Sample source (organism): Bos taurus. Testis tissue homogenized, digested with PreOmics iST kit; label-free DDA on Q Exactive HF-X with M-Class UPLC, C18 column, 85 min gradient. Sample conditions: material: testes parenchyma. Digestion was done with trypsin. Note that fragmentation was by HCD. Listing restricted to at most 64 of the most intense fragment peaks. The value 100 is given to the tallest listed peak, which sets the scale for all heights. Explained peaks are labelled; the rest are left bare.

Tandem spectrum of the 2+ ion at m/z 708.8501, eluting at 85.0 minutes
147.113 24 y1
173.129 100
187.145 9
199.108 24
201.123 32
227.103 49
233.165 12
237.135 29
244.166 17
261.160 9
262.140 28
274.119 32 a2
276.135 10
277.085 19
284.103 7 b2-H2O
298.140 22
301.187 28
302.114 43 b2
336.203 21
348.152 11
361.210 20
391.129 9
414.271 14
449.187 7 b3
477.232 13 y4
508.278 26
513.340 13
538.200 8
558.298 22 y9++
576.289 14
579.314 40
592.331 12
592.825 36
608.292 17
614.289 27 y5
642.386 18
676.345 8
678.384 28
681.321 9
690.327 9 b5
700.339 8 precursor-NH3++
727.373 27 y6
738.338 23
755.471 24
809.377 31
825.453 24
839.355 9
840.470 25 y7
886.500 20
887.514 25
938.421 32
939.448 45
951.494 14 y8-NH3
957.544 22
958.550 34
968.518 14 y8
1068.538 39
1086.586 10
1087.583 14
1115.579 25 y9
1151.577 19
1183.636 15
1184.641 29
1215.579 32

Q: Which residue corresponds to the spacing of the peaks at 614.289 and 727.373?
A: The gap comes to 113.084. The residue that fits is leucine or isoleucine (L/I), residue mass 113.084.

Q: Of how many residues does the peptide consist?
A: The peptide is 11 residues long.

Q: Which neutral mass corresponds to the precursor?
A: Neutral mass: 1415.686 Da; formula: (m/z − 1.00728) × 2.

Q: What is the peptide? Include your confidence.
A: DWFQLLHENSK (confident)
Apparently also in the isolation window: TVM(+15.99)ENFVAFVDK/2 at m/z 708.35, with b2 201.123, y2 262.140, y3 361.210, y4 508.278, y5 579.314, y6 678.384, y7 825.453, y9 1068.538, y10 1215.579